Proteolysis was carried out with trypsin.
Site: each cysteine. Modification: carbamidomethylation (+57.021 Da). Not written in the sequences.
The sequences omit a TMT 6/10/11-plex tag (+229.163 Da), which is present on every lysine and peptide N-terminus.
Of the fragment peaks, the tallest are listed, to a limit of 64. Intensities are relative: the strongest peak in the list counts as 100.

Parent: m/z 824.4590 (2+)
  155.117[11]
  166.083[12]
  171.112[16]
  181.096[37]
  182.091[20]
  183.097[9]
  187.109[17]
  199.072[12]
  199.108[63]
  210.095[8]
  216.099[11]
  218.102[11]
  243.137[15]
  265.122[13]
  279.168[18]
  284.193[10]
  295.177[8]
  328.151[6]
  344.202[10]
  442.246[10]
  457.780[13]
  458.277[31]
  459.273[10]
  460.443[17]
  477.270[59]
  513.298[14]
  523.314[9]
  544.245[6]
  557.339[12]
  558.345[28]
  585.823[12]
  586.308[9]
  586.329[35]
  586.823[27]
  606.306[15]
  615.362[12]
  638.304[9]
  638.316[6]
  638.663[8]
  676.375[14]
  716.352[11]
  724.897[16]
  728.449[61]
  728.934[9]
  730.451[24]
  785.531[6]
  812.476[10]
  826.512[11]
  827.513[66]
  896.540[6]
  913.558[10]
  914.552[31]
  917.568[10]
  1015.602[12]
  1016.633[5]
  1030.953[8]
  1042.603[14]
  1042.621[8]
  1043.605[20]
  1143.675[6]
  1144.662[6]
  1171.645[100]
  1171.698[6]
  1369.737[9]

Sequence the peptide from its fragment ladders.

The precursor at m/z 824.4590, charge 2+, has a neutral mass of 1646.903 Da.

y-ion ladder, read starting at the C-terminus, from H2O plus a proton (19.018):
y1 166.083: +147.065 = F
y2 279.168: +113.085 = L/I
y4 477.270: +198.102 = a gap that may be P + T (this step gives no order)
y5 606.306: +129.036 = E
Last y ion to MH+: 1041.60 = unidentified residues

Starting from a proton (1.007), the b series reads from the N-terminus:
b2 459.273: +458.266 = a gap that may be Q + T, after taking off the terminal +229.16 (this step gives no order)
b3 558.345: +99.072 = V
b4 615.362: +57.017 = G
b5 728.449: +113.087 = L/I
b6 827.513: +99.064 = V
b7 914.552: +87.039 = S
b8 1042.603: +128.051 = Q
b9 1171.645: +129.042 = E
b11 1369.737: +198.092 = a gap that may be P + T (this step gives no order)
Step from the final b ion to the whole peptide (MH+ - H2O): 260.16 = a gap that may be F + L/I (this step gives no order)

The steps fix [458.266]VGLVSQE[198.092]LF, where a mass stands for residues that they leave open. I and L are not distinguished.

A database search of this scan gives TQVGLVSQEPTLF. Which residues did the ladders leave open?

458.266 = [+229.1629]-TQ (calculated 458.269)
198.092 = PT (calculated 198.100)
Total: 1646.908 Da calculated, 1646.903 Da from the precursor.

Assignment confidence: very strong
Identified fragments:
* 166.083 = y1+
* 171.112 = GL internal
* 181.096 = PT-H2O internal
* 199.108 = PT internal
* 279.168 = y2+
* 328.151 = EPT internal
* 442.246 = b2-NH3+
* 459.273 = b2+
* 477.270 = y4+
* 558.345 = b3+
* 606.306 = y5+
* 615.362 = b4+
* 716.352 = y6-H2O+
* 728.449 = b5+
* 827.513 = b6+
* 896.540 = b7-H2O+
* 914.552 = b7+
* 1042.603 = b8+
* 1171.645 = b9+
* 1369.737 = b11+